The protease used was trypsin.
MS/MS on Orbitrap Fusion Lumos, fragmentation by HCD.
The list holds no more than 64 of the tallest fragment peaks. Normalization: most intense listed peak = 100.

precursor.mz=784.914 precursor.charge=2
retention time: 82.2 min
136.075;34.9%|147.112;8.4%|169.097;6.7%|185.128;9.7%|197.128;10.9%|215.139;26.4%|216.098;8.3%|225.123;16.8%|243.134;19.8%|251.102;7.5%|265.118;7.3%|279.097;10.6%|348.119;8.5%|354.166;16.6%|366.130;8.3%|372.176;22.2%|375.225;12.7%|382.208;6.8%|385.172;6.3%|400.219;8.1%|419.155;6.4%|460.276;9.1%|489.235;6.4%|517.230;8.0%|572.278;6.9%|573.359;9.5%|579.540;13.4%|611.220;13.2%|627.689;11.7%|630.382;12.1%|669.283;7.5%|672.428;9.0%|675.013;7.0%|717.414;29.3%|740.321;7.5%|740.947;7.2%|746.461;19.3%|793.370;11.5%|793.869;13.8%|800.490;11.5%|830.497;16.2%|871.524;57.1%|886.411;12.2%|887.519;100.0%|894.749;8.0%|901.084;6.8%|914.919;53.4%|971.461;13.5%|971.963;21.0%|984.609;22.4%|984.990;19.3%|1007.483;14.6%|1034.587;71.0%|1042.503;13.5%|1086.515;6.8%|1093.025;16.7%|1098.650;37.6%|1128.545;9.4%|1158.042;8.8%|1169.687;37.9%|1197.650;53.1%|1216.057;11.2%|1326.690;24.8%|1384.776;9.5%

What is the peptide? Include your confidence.
ELEYFGLSAAILDK
ID confidence: 99%

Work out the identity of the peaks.
136.075 (imm(Y)), 147.112 (y1), 185.128 (int(AI)), 215.139 (a2), 225.123 (b2-18), 243.134 (b2), 354.166 (b3-18), 372.176 (b3), 375.225 (y3), 517.230 (b4-18), 630.382 (y6), 717.414 (y7), 830.497 (y8), 887.519 (y9), 1034.587 (y10), 1197.650 (y11), 1326.690 (y12)

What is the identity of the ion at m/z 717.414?
The peak at m/z 717.414 is assigned to y7, which represents the last 7 residues (SAAILDK), charge 1+.

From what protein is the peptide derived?
General transcription factor 3C polypeptide 3 (GTF3C3, Q9Y5Q9), residues 667 to 680.

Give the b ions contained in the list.
b2 and b3.

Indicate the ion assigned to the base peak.
You are looking at y9 at m/z 887.519, which corresponds to the last 9 residues (GLSAAILDK), charge 1+.